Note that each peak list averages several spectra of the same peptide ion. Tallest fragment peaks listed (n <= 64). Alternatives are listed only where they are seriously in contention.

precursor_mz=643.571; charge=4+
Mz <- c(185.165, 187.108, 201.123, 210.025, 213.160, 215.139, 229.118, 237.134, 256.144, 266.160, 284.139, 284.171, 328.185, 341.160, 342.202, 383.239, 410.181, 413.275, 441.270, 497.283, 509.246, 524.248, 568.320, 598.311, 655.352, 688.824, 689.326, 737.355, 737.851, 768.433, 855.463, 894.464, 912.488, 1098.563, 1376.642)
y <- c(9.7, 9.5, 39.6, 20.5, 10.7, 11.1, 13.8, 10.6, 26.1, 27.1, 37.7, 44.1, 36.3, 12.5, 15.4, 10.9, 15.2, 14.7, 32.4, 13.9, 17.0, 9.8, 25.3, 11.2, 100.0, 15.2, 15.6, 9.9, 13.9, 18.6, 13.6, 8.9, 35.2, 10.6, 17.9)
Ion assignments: y2 +HK = 284.171 | y3 +V = 383.239 | y4 +N = 497.283 | y5 +A = 568.320 | y6 +S = 655.352 | y6²⁺ = 328.185 | y7 +L = 768.433 | y8 +S = 855.463 | y9 +G = 912.488 | y10 +W = 1098.563 | y11²⁺ +P = 598.311 | b2 +SL = 201.123 | b5 +ADH = 524.248 | b12 = 1376.642 | b12²⁺ = 688.824 | b13²⁺ +P = 737.355 | y2-H2O = 266.160 | y9-H2O = 894.464 | int VE = 229.118 | int VH = 237.134 | int PW-CO = 256.144 | int PW = 284.139 | int PWG = 341.160 | b12²⁺ M+1 = 689.326 | b13²⁺ M+1 = 737.851
Match: SLADHYKFDVEAPWGSLSANVHK - firm
Mods: none | Formula: C117H171N31O35 | Explained intensity: 79% | Bond coverage: 12 of 22 | Species: Escherichia coli | Order not fixed by the main ion series: S1-L2, A3-H5, Y6-A12, H22-K23

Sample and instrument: Material from Escherichia coli was analysed. The spectra were recorded with HCD fragmentation.